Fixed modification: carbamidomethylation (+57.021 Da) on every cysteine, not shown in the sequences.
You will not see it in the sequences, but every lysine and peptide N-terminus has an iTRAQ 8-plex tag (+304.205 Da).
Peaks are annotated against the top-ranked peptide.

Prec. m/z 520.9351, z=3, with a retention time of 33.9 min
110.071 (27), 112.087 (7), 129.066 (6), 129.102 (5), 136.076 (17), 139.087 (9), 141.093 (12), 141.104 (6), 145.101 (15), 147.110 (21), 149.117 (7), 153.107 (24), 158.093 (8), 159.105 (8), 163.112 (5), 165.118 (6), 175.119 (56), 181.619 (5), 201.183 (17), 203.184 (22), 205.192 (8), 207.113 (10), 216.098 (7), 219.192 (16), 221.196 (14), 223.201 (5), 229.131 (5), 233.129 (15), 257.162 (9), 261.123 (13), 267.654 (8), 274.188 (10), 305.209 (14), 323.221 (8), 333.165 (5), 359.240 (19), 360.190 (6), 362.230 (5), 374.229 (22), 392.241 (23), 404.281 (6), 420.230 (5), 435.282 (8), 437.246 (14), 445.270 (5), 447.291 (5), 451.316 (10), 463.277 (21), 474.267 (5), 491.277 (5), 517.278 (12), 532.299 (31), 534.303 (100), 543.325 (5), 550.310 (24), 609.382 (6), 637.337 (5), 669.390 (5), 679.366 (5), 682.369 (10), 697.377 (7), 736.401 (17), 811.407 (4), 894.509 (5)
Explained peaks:
* 112.087 = immonium R-NH3
* 136.076 = immonium Y
* 158.093 = y1-NH3
* 175.119 = y1
* 216.098 = internal-NT
* 233.129 = internal-PY-CO
* 257.162 = y2-NH3
* 261.123 = internal-PY
* 267.654 = y4²⁺
* 274.188 = y2
* 305.209 = whole tag
* 360.190 = internal-PYV
* 392.241 = b1
* 435.282 = a2
* 437.246 = y3
* 445.270 = b2-H2O
* 463.277 = b2
* 517.278 = y4-NH3
* 532.299 = b3-H2O
* 534.303 = y4
* 550.310 = b3
* 679.366 = b4-H2O
* 697.377 = b4
* 811.407 = b5
Possible peptides:
- SASFNTDPYVR	almost certain, 99%
Formula: C62[13C]7H105N18[15N]O22
Monoisotopic mass: 1559.7887 Da
Mass error: -3.3 ppm
Backbone bonds with an ion: 9 of 10
Stretches of unproven order: T6-D7

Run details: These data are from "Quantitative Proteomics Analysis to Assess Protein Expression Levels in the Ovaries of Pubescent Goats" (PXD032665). Source species: Capra hircus. The enzyme used for digestion was trypsin. Instrument | Q Exactive HF.